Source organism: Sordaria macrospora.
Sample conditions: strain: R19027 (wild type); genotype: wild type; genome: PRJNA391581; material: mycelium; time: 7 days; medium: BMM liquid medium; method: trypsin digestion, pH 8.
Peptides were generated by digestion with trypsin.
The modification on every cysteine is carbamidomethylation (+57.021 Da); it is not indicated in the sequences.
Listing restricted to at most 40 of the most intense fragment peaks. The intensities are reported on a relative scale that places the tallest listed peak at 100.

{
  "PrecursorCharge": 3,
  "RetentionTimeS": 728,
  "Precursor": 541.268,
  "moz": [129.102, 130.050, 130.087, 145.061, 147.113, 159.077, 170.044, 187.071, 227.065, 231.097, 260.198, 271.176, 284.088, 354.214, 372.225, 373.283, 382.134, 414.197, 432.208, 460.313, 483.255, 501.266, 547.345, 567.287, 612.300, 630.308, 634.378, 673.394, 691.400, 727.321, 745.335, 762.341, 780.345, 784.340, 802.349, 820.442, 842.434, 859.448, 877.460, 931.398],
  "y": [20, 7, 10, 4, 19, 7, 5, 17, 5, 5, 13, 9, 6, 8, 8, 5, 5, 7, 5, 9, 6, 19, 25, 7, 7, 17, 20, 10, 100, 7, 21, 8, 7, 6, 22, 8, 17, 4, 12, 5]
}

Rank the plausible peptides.
1. KAATEEN[Deamidated]GEGSSSLIK: 99%

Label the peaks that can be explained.
- y7, 691.400
- y5, 547.345
- b8, 802.349
- b7, 745.335
- y1-H2O, 129.102
- y6, 634.378
- y1, 147.113
- b5, 501.266
- b6, 630.308
- int. GE, 187.071
- y2, 260.198
- y9, 877.460
- y1-NH3, 130.087
- y7-H2O, 673.394
- b3, 271.176
- y4, 460.313
- y8, 820.442
- b4-H2O, 354.214
- b4, 372.225
- b6-H2O, 612.300
- int. GE-CO, 159.077
- b7-H2O, 727.321
- b5-H2O, 483.255
- b8-H2O, 784.340
- b9, 931.398
- int. TE, 231.097
- y3, 373.283
- y9-H2O, 859.448
- int. GS, 145.061

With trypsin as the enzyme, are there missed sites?
1: after K1.

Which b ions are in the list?
b3, b4, b5, b6, b7, b8 and b9.